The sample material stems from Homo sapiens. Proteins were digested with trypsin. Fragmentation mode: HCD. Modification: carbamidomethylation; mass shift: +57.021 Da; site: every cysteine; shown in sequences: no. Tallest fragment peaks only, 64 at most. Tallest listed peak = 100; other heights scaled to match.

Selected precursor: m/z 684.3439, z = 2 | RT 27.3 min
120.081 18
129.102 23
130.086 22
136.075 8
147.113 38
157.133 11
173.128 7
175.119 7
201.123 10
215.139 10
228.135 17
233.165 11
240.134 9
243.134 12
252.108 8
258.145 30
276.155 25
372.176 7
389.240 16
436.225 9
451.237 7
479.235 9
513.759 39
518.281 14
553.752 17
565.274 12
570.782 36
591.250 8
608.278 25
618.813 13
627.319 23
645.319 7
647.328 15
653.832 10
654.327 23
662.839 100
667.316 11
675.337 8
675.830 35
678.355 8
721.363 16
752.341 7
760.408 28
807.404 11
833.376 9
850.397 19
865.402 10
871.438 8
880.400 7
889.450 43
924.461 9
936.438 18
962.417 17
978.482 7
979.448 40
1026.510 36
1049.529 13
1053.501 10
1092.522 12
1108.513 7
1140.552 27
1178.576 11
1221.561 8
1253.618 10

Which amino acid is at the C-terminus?
Lysine, i.e. K.

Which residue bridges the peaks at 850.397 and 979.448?
A difference of 129.051 is observed; it matches glutamate (E), residue mass 129.043.

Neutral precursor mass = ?
Evaluating 2 × (m/z − 1.00728) gives 1366.673 Da.

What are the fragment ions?
147.11 y1, 276.16 y2, 389.24 y3, 518.28 y4, 647.33 y5, 760.41 y6, 889.45 y7, 1026.51 y8, 513.76 y8++, 1140.55 y9, 570.78 y9++, 627.32 y10++, 228.14 b2, 479.24 b4, 608.28 b5, 721.36 b6, 850.40 b7, 979.45 b8, 1092.52 b9, 1221.56 b10, 129.10 y1-H2O, 130.09 y1-NH3, 258.15 y2-H2O, 871.44 y7-H2O, 436.23 y7-H2O++, 618.81 y10-NH3++, 591.25 b5-NH3, 833.38 b7-NH3, 962.42 b8-NH3, 675.34 precursor-H2O++, 675.83 precursor-NH3++, 215.14 internal EI-CO, 243.13 internal EI, 252.11 internal NH, 372.18 internal EIE

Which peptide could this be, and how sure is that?
* [Carbamyl]-ALNHEIEELEK | high

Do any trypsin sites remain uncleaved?
No, none.

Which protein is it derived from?
Structural maintenance of chromosomes protein 2 (SMC2, O95347), residues 276 to 286.

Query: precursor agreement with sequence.
The m/z should be 684.3437 in theory, so the error is +0.3 ppm.